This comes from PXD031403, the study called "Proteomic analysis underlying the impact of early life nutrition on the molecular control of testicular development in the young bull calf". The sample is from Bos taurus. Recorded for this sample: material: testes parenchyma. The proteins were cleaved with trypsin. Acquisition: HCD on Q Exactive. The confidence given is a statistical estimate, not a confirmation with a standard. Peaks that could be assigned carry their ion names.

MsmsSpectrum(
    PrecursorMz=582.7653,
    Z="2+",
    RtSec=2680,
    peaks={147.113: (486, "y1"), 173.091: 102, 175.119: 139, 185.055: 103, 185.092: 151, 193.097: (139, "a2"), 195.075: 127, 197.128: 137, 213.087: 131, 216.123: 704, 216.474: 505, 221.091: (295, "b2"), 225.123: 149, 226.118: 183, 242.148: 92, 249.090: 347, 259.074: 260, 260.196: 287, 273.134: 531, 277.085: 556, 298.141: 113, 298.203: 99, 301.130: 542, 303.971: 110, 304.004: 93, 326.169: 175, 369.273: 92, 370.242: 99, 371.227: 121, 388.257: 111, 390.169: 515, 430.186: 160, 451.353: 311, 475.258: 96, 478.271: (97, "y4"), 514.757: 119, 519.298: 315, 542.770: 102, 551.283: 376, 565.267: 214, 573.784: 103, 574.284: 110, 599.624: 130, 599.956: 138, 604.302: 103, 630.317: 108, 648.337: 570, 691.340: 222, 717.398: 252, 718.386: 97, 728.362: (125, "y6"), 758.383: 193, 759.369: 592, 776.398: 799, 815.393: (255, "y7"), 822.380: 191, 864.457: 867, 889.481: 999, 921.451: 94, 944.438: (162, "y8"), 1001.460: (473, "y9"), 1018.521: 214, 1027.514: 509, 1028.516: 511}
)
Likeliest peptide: YGESSYSLMK
Est. probability: 90%
Matched intensity: 12% | Precursor neutral mass: 1163.516 Da | Residues the ladder does not order: S5-Y6, S7-M9
Looks chimeric with: M[Oxidation]ELQEMQLK [z=2] - y2 (260.196), b2 (277.085), y3 (388.257), b3 (390.169), y4 (519.298), y5 (648.337), y6 (776.398), y7 (889.481), y8 (1018.521)